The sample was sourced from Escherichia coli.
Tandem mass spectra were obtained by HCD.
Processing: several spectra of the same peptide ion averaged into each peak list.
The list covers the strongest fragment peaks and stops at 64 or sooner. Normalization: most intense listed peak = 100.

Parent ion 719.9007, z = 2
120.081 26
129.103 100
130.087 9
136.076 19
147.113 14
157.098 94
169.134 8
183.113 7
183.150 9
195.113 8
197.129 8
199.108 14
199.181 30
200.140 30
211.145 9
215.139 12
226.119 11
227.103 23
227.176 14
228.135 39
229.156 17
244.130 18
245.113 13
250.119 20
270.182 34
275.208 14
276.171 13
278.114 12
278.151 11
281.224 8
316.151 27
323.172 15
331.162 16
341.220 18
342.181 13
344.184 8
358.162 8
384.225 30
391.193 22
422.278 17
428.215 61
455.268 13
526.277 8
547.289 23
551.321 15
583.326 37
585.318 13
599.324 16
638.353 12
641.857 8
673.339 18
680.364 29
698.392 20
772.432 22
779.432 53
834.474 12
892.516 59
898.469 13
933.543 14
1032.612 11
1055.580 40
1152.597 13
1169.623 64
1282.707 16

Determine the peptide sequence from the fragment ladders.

The 2+ precursor ion, m/z 719.9007, has neutral mass 1437.787 Da.

y ladder as read from the C-terminus, with water plus a proton (19.018) as the base:
y1 147.113: +128.095 = K
y2 275.208: +128.095 = K
y3 422.278: +147.070 = F
y4 551.321: +129.043 = E
y5 680.364: +129.043 = E
y6 779.432: +99.068 = V
y7 892.516: +113.084 = L/I
y8 1055.580: +163.064 = Y
y9 1169.623: +114.043 = N
y10 1282.707: +113.084 = L/I
From the end of the y ladder to the whole peptide (MH+): 156.09 = a gap (could be R, or G + V, in either order)

b ladder as read from the N-terminus, with a proton (1.007) as the base:
b? 157.098: +156.091 = a gap (could be R, or G + V, in either order)
b? 270.182: +113.084 = L/I
b? 384.225: +114.043 = N
b? 547.289: +163.064 = Y

Result: [gap 156.091]LNYLVEEFKK, incomplete where a mass is shown. Mass does not tell L from I, so L stands for either.

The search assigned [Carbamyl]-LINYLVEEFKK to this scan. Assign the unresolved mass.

156.091 = [Carbamyl]-L (calculated 156.090)
The whole peptide comes to 1437.787 Da, against 1437.787 measured.

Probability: 99%
Fragment matches: 120.081 Imm-F, 129.103 a1, 130.087 y1-NH3, 136.076 Imm-Y, 147.113 y1, 157.098 b1, 200.140 internal IN-CO, 228.135 internal IN, 250.119 internal NY-CO, 270.182 b2, 275.208 y2, 276.171 internal FK, 278.114 internal NY, 358.162 internal VEE, 384.225 b3, 391.193 internal INY, 422.278 y3, 547.289 b4, 551.321 y4, 585.318 y9^2+, 641.857 y10^2+, 680.364 y5, 779.432 y6, 892.516 y7, 1055.580 y8, 1152.597 y9-NH3, 1169.623 y9, 1282.707 y10